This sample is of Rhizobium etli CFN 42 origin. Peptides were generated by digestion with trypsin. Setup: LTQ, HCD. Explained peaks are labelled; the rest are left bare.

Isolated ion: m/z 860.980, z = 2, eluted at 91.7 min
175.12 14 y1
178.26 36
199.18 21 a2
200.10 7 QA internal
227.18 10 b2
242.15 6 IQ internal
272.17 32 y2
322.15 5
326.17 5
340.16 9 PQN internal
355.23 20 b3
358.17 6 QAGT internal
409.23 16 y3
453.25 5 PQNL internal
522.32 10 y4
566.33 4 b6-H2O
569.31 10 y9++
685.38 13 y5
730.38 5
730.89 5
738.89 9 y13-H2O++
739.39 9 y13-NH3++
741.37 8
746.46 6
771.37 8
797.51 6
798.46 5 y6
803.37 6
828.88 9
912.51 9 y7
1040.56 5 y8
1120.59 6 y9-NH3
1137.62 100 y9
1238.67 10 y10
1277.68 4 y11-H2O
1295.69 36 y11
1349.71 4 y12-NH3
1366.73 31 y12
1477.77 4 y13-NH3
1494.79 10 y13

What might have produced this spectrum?
LIQAGTPQNLYLHPR
Match confidence: high

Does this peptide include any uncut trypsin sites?
No site was missed.